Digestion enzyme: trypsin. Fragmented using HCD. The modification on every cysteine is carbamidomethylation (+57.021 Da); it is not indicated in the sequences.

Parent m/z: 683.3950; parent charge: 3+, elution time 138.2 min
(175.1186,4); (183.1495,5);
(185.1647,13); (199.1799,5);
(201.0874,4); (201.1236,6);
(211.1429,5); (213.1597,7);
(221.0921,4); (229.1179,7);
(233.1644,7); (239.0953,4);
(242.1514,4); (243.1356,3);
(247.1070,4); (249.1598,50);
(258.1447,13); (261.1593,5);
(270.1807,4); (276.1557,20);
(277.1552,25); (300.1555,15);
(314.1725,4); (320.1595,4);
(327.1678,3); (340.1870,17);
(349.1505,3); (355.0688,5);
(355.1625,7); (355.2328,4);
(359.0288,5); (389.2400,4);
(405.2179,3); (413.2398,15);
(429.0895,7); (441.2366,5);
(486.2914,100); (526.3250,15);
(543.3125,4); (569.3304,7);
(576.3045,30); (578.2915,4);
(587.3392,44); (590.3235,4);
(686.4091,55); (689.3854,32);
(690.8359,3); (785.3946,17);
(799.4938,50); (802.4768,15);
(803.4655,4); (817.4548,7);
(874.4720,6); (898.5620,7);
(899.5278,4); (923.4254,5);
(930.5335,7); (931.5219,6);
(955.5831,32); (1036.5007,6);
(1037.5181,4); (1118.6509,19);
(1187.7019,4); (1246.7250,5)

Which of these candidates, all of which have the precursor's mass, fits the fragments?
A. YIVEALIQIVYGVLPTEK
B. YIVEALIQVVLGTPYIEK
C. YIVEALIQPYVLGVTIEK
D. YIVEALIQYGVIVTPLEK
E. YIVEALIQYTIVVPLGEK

Final answer: D, YIVEALIQYGVIVTPLEK.

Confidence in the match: very strong
Fragment ions: internal PL-28 (183.1495), internal IV-28 (185.1647), internal EA (201.0874), internal VT (201.1236), internal PL (211.1429), internal IV (213.1597), internal YG (221.0921), internal VE (229.1179), internal IQ (242.1514), internal LE (243.1356), a2 (249.1598), y2-18 (258.1447), internal GVI (270.1807), y2 (276.1557), b2 (277.1552), internal VEA (300.1555), internal EAL (314.1725), internal YGV (320.1595), internal PLE (340.1870), internal QYG (349.1505), internal LIQ (355.2328), y3 (389.2400), internal IVEA (413.2398), internal TPLE (441.2366), y4 (486.2914), y5-18 (569.3304), b5 (576.3045), y5 (587.3392), y6 (686.4091), b6 (689.3854), y7 (799.4938), b7 (802.4768), y8 (898.5620), b8 (930.5335), y9 (955.5831), y10 (1118.6509)